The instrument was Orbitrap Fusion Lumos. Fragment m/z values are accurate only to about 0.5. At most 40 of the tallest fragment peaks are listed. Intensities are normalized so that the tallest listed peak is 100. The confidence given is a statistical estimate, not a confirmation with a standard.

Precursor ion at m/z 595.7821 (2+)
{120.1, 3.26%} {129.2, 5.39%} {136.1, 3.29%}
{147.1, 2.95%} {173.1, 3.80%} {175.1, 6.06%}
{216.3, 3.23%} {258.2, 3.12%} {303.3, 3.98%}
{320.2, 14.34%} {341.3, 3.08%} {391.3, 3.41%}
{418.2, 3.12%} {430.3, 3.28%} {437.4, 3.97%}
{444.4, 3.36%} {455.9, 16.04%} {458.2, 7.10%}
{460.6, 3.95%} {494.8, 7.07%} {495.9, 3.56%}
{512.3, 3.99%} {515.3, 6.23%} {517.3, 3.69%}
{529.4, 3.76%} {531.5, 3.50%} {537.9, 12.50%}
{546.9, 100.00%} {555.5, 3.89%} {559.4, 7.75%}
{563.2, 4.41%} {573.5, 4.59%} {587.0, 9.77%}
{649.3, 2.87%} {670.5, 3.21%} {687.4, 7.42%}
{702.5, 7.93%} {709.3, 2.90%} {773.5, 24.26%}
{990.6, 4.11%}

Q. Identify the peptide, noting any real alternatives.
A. S[+79.9663]LHAEELVGR
Match confidence: 0.99

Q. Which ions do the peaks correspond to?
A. y1+ 175.1; y4+ 444.4; y5+ 573.5; y6+ 702.5; y7+ 773.5; y8++ 455.9; y9++ 512.3; b3+ 418.2; y5-H2O+ 555.5; b3-H3PO4+ 320.2; b4-H3PO4+ 391.3; b6-H3PO4+ 649.3; p-H3PO4++ 546.9; p-H2O++ 587.0